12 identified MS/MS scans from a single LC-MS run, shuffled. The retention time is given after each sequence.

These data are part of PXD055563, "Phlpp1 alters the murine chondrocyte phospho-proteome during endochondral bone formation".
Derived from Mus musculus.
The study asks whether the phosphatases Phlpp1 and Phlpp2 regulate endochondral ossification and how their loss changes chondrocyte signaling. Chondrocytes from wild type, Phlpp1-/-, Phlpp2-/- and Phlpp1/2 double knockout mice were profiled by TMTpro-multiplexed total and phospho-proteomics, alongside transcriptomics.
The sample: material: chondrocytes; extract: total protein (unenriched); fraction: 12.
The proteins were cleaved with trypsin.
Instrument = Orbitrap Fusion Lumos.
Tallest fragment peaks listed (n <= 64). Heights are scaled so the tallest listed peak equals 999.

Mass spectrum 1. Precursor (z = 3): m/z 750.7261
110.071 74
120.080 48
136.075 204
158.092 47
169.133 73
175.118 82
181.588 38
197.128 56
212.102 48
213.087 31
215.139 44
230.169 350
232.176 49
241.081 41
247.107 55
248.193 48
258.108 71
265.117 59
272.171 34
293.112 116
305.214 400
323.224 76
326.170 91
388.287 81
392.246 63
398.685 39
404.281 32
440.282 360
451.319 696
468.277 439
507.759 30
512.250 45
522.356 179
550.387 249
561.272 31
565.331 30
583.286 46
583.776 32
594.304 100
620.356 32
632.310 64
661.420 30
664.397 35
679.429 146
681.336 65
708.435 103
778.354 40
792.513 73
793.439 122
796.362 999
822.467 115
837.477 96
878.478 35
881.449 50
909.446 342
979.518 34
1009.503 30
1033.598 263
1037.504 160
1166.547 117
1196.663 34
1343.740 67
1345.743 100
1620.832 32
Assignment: [+304.2071]-SSDSDLQEYELEVK[+304.2071]
Posterior probability: 0.99
Matched peaks:
* 136.075 = Y immonium
* 258.108 = internal-QE
* 265.117 = internal-EY-CO
* 293.112 = internal-EY
* 305.214 = cleaved tag
* 392.246 = b1
* 451.319 = y1
* 550.387 = y2
* 594.304 = b3
* 661.420 = y3-H2O
* 679.429 = y3
* 681.336 = b4
* 778.354 = b5-H2O
* 792.513 = y4
* 796.362 = b5
* 881.449 = a6
* 909.446 = b6
* 1009.503 = a7
* 1037.504 = b7
* 1166.547 = b8
RT (min): 84.0

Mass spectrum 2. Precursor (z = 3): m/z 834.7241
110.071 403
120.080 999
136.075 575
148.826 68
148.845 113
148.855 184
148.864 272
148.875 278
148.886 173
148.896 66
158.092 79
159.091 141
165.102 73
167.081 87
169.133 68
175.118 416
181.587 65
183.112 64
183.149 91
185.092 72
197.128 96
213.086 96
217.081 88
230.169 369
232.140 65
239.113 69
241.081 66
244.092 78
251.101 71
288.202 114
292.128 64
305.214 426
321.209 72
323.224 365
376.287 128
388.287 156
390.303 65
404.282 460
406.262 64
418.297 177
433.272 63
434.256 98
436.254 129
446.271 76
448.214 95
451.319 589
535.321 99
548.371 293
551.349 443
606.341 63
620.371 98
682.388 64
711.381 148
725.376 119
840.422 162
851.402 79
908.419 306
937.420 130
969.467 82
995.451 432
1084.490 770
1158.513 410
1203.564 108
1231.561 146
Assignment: [+304.2071]-VFC[+57.0215]EEDFLYSGFQQSADR
Posterior probability: 0.99
Matched peaks:
* 120.080 = F immonium
* 136.075 = Y immonium
* 158.092 = y1-NH3
* 175.118 = y1
* 251.101 = internal-YS
* 292.128 = internal-SGF
* 305.214 = cleaved tag
* 376.287 = a1
* 404.282 = b1
* 448.214 = y4
* 551.349 = b2
* 711.381 = b3
* 840.422 = b4
* 851.402 = y7
* 908.419 = y8
* 969.467 = b5
* 995.451 = y9
* 1084.490 = b6
* 1158.513 = y10
* 1203.564 = a7
* 1231.561 = b7
RT (min): 107.6

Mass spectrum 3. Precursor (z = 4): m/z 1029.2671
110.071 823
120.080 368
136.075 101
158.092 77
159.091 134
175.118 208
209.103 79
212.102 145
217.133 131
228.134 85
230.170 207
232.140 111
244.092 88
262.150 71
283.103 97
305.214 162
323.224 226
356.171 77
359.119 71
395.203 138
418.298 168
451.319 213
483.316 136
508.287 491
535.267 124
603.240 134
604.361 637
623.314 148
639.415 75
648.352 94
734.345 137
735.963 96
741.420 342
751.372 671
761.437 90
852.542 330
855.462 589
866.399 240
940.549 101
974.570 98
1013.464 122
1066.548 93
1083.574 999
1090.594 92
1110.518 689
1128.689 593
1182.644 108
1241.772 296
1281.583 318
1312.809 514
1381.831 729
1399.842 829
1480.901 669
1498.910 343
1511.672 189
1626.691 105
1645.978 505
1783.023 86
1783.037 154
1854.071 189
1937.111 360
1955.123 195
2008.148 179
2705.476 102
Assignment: [+304.2071]-K[+304.2071]DLYLASVFHATAFEWDTEGNPFDQDIYGR
Posterior probability: 0.99
Matched peaks:
* 110.071 = H immonium
* 120.080 = F immonium
* 136.075 = Y immonium
* 158.092 = y1-NH3
* 159.091 = W immonium
* 175.118 = y1
* 209.103 = internal-HA
* 212.102 = internal-NP
* 232.140 = y2
* 244.092 = internal-DQ
* 305.214 = cleaved tag
* 356.171 = internal-FHA
* 359.119 = internal-DQD
* 395.203 = y3
* 483.316 = b3++
* 508.287 = y4
* 603.240 = internal-PFDQD
* 623.314 = y5
* 734.345 = y6-NH3
* 751.372 = y6
* 852.542 = b2
* 866.399 = y7
* 1013.464 = y8
* 1110.518 = y9
* 1128.689 = b4
* 1241.772 = b5
* 1281.583 = y11
* 1312.809 = b6
* 1381.831 = b7-H2O
* 1399.842 = b7
* 1480.901 = b8-H2O
* 1498.910 = b8
* 1511.672 = y13
* 1626.691 = y14
* 1645.978 = b9
* 1783.037 = b10
* 1854.071 = b11
* 1937.111 = b12-H2O
* 1955.123 = b12
* 2008.148 = b13-H2O
RT (min): 119.2

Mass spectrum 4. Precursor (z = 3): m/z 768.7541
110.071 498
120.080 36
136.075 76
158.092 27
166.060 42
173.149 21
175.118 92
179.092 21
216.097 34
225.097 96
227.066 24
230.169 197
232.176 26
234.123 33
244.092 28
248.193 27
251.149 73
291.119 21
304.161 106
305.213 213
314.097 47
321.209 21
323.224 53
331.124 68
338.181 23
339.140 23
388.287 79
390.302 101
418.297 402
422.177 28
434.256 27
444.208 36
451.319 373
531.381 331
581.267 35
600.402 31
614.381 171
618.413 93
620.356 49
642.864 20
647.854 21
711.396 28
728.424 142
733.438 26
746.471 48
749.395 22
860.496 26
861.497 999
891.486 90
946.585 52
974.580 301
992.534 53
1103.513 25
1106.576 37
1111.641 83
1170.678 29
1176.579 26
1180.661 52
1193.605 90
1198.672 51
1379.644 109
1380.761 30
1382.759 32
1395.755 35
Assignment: [+304.2071]-LISQDIHSNTYNYK[+304.2071]
Posterior probability: 0.99
Matched peaks:
* 110.071 = H immonium
* 136.075 = Y immonium
* 216.097 = internal-SQ
* 225.097 = internal-HS
* 244.092 = internal-QD
* 251.149 = internal-IH
* 305.213 = cleaved tag
* 331.124 = internal-SQD
* 338.181 = internal-IHS
* 339.140 = internal-HSN
* 390.302 = a1
* 418.297 = b1
* 444.208 = internal-ISQD
* 451.319 = y1
* 531.381 = b2
* 600.402 = b3-H2O
* 614.381 = y2
* 618.413 = b3
* 647.854 = b9-H2O++
* 711.396 = y3-NH3
* 728.424 = y3
* 746.471 = b4
* 861.497 = b5
* 891.486 = y4
* 946.585 = a6
* 974.580 = b6
* 992.534 = y5
* 1106.576 = y6
* 1111.641 = b7
* 1170.678 = a8
* 1176.579 = y7-NH3
* 1180.661 = b8-H2O
* 1193.605 = y7
* 1198.672 = b8
* 1395.755 = b10-H2O
RT (min): 71.9

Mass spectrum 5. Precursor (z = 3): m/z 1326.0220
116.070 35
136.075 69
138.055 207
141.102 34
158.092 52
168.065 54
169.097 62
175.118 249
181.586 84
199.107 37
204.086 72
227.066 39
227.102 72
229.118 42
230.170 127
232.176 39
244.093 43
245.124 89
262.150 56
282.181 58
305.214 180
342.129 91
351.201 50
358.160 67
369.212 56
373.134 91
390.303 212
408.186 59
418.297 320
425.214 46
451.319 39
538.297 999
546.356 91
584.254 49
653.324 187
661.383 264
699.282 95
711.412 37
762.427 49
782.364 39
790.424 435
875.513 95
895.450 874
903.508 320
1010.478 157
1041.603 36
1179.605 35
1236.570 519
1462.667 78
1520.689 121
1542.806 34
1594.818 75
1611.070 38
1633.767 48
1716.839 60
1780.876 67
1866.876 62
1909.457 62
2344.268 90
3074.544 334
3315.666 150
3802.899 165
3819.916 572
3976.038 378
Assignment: [+304.2071]-IQDEIPALSVSRPQTGLSFLGPEPEDLEDLYSR
Posterior probability: 0.99
Matched peaks:
* 136.075 = Y immonium
* 141.102 = internal-PA-CO
* 158.092 = y1-NH3
* 169.097 = internal-PA
* 175.118 = y1
* 199.107 = internal-PE-CO
* 227.102 = internal-PE
* 229.118 = internal-DL
* 244.093 = internal-QD
* 245.124 = y2-NH3
* 262.150 = y2
* 282.181 = internal-IPA
* 305.214 = cleaved tag
* 342.129 = internal-PED
* 358.160 = internal-DEI
* 369.212 = internal-PALS
* 373.134 = internal-QDE
* 390.303 = a1
* 408.186 = y3-NH3
* 418.297 = b1
* 425.214 = y3
* 538.297 = y4
* 546.356 = b2
* 584.254 = internal-PEDLE
* 653.324 = y5
* 661.383 = b3
* 699.282 = internal-PEDLED
* 762.427 = a4
* 782.364 = y6
* 790.424 = b4
* 875.513 = a5
* 895.450 = y7
* 903.508 = b5
* 1010.478 = y8
* 1236.570 = y10
* 1462.667 = y12
* 1866.876 = y16
* 2344.268 = b19
* 3315.666 = y30
* 3976.038 = parent
RT (min): 118.9

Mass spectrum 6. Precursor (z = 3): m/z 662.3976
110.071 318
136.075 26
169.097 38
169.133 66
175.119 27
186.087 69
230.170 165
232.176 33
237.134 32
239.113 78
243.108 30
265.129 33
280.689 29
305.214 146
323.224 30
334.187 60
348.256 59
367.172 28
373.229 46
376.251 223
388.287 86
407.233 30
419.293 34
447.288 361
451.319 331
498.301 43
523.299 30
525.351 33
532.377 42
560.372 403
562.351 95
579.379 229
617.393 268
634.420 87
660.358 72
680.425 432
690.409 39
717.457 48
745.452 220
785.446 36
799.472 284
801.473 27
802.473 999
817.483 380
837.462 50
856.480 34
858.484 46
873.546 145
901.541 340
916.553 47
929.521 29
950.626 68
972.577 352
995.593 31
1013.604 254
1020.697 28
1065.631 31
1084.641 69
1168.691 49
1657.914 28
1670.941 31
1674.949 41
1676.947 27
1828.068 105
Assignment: [+304.2071]-AALGQGVAPVHTQK[+304.2071]
Posterior probability: 0.99
Matched peaks:
* 110.071 = H immonium
* 169.097 = internal-AP
* 186.087 = internal-GQ
* 237.134 = internal-VH
* 239.113 = internal-HT
* 243.108 = internal-GQG
* 305.214 = cleaved tag
* 334.187 = internal-PVH
* 348.256 = a1
* 367.172 = internal-HTQ
* 376.251 = b1
* 419.293 = a2
* 447.288 = b2
* 451.319 = y1
* 498.301 = y6-H2O++
* 532.377 = a3
* 560.372 = b3
* 562.351 = y2-NH3
* 579.379 = y2
* 617.393 = b4
* 680.425 = y3
* 717.457 = a5
* 745.452 = b5
* 785.446 = b6-NH3
* 799.472 = y4-H2O
* 802.473 = b6
* 817.483 = y4
* 873.546 = a7
* 901.541 = b7
* 916.553 = y5
* 972.577 = b8
* 995.593 = y6-H2O
* 1013.604 = y6
* 1084.641 = y7
* 1168.691 = b10
RT (min): 58.6

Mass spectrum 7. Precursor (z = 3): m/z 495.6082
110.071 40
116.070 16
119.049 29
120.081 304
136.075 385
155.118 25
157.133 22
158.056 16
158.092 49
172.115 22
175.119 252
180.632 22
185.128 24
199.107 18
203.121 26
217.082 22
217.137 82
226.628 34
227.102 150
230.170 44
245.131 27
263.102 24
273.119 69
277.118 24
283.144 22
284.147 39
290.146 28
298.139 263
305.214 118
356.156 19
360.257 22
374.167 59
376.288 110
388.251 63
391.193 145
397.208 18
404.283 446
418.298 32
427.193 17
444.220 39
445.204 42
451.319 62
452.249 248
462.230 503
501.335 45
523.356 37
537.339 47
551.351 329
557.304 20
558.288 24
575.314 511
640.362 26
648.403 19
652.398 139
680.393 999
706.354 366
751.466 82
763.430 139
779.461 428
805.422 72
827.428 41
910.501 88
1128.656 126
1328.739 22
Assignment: [+304.2071]-VFEVMLATDR
Posterior probability: 0.99
Matched peaks:
* 120.081 = F immonium
* 157.133 = internal-LA-CO
* 158.092 = y1-NH3
* 175.119 = y1
* 185.128 = internal-LA
* 217.082 = internal-TD
* 217.137 = internal-ML-CO
* 245.131 = internal-ML
* 273.119 = y2-NH3
* 277.118 = internal-FE
* 290.146 = y2
* 305.214 = cleaved tag
* 374.167 = y3-NH3
* 376.288 = a1
* 391.193 = y3
* 404.283 = b1
* 444.220 = y4-H2O
* 445.204 = y4-NH3
* 462.230 = y4
* 523.356 = a2
* 551.351 = b2
* 557.304 = y5-H2O
* 558.288 = y5-NH3
* 575.314 = y5
* 652.398 = a3
* 680.393 = b3
* 706.354 = y6
* 751.466 = a4
* 779.461 = b4
* 805.422 = y7
* 910.501 = b5
RT (min): 105.8

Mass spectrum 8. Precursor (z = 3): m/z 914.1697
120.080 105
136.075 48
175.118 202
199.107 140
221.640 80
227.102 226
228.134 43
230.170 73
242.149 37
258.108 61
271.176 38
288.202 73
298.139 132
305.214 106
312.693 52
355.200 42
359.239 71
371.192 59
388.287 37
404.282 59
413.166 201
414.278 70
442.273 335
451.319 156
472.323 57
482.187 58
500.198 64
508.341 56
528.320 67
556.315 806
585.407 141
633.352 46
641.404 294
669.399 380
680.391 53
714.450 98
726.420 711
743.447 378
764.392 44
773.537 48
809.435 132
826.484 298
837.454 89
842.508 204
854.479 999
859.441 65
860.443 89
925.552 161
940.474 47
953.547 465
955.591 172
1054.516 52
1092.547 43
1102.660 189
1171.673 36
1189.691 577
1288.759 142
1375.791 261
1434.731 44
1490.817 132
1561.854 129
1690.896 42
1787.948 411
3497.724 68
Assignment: [+304.2071]-HNLGQVPEADSVSFLQELLALR
Posterior probability: 0.99
Matched peaks:
* 120.080 = F immonium
* 175.118 = y1
* 199.107 = internal-PE-CO
* 221.640 = b1++
* 227.102 = internal-PE
* 228.134 = internal-NL
* 242.149 = internal-LQ
* 258.108 = internal-QE
* 271.176 = y2-NH3
* 288.202 = y2
* 298.139 = internal-PEA
* 305.214 = cleaved tag
* 355.200 = b4-NH3++
* 359.239 = y3
* 371.192 = internal-LQE
* 413.166 = internal-PEAD
* 414.278 = a1
* 442.273 = b1
* 472.323 = y4
* 500.198 = internal-PEADS
* 528.320 = a2
* 556.315 = b2
* 585.407 = y5
* 641.404 = a3
* 669.399 = b3
* 714.450 = y6
* 726.420 = b4
* 826.484 = a5
* 837.454 = b5-NH3
* 842.508 = y7
* 854.479 = b5
* 925.552 = a6
* 953.547 = b6
* 955.591 = y8
* 1102.660 = y9
* 1171.673 = y10-H2O
* 1189.691 = y10
* 1288.759 = y11
* 1375.791 = y12
* 1434.731 = b11-H2O
* 1490.817 = y13
* 1561.854 = y14
* 1690.896 = y15
* 1787.948 = y16
RT (min): 125.4

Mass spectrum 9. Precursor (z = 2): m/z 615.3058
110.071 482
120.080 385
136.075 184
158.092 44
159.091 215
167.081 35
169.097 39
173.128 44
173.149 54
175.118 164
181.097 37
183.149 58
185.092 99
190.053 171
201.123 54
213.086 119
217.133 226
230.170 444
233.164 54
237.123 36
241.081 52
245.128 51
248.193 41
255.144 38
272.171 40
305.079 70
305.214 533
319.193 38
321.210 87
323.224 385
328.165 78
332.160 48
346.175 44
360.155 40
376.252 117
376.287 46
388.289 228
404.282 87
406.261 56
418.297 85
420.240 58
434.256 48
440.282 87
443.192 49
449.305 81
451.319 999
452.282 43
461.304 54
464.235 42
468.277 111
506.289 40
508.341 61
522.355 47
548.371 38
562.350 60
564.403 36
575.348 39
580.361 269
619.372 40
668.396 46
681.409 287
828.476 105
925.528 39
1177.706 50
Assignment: [+42.0106]-M[+15.9949]DPFTEK[+304.2071]
Posterior probability: 0.99
Matched peaks:
* 120.080 = F immonium
* 190.053 = b1
* 241.081 = b2-CH4SO
* 305.079 = b2
* 305.214 = cleaved tag
* 328.165 = internal-PFT-H2O
* 346.175 = internal-PFT
* 360.155 = internal-DPF
* 451.319 = y1
* 562.350 = y2-H2O
* 580.361 = y2
* 681.409 = y3
* 828.476 = y4
* 925.528 = y5
RT (min): 73.2

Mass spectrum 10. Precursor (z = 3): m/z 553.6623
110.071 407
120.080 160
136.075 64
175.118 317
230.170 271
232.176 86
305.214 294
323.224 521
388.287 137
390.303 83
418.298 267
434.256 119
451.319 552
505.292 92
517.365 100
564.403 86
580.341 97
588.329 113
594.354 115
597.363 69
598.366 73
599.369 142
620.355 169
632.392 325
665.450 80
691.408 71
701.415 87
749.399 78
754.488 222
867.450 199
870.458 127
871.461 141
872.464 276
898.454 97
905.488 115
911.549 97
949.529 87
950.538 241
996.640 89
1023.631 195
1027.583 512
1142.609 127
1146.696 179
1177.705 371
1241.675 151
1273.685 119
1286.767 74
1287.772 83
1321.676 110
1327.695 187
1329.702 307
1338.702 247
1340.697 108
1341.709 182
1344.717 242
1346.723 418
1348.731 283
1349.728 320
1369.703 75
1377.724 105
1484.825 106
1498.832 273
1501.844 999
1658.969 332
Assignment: [+304.2071]-LVDTGDK[+304.2071]FR
Posterior probability: 0.99
Matched peaks:
* 120.080 = F immonium
* 175.118 = y1
* 305.214 = cleaved tag
* 390.303 = a1
* 418.298 = b1
* 505.292 = y6-H2O++
* 517.365 = b2
* 632.392 = b3
* 754.488 = y3
* 905.488 = b6
* 1027.583 = y6
* 1142.609 = y7
* 1241.675 = y8
* 1658.969 = parent
RT (min): 68.8

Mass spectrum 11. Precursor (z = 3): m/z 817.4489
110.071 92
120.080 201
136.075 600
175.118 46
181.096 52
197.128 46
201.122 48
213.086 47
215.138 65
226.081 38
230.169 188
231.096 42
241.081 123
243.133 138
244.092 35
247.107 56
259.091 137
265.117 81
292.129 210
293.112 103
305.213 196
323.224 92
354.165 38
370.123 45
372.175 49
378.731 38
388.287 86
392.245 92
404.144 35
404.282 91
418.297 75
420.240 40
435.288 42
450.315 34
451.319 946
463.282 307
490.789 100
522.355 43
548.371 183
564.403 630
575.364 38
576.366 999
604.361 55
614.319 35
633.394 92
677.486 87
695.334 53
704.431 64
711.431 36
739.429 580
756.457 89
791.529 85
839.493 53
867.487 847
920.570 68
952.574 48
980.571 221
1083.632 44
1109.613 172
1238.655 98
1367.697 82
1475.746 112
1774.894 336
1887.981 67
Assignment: [+304.2071]-SAIYQLEEEYENLLK[+304.2071]
Posterior probability: 0.99
Matched peaks:
* 136.075 = Y immonium
* 215.138 = internal-LE-CO
* 226.081 = internal-EN-H2O
* 231.096 = internal-EE-CO
* 241.081 = internal-EE-H2O
* 243.133 = internal-LE
* 244.092 = internal-EN
* 259.091 = internal-EE
* 265.117 = internal-EY-CO
* 292.129 = internal-YQ
* 293.112 = internal-EY
* 305.213 = cleaved tag
* 354.165 = internal-LEE-H2O
* 372.175 = internal-LEE
* 392.245 = b1
* 435.288 = a2
* 451.319 = y1
* 463.282 = b2
* 548.371 = a3
* 564.403 = y2
* 576.366 = b3
* 677.486 = y3
* 711.431 = a4
* 739.429 = b4
* 791.529 = y4
* 839.493 = a5
* 867.487 = b5
* 920.570 = y5
* 952.574 = a6
* 980.571 = b6
* 1083.632 = y6
* 1109.613 = b7
* 1238.655 = b8
* 1367.697 = b9
RT (min): 123.8

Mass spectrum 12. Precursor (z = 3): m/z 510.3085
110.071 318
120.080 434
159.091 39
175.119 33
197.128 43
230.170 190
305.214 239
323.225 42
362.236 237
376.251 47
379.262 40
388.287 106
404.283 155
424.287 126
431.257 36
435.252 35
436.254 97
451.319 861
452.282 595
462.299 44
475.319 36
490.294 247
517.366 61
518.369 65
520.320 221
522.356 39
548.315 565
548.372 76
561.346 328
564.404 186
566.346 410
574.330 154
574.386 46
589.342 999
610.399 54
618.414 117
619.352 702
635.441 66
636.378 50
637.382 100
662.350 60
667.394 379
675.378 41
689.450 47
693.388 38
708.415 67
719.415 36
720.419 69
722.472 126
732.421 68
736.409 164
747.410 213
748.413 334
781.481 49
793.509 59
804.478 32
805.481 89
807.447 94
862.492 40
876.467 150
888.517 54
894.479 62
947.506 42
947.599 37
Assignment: [+304.2071]-FHFASALK[+304.2071]
Posterior probability: 0.99
Matched peaks:
* 110.071 = H immonium
* 120.080 = F immonium
* 305.214 = cleaved tag
* 424.287 = a1
* 451.319 = y1
* 452.282 = b1
* 561.346 = a2
* 564.404 = y2
* 589.342 = b2
* 618.414 = y3-NH3
* 635.441 = y3
* 708.415 = a3
* 722.472 = y4
* 736.409 = b3
* 793.509 = y5
* 807.447 = b4
* 876.467 = b5-H2O
* 894.479 = b5
* 947.506 = b6-H2O
RT (min): 80.6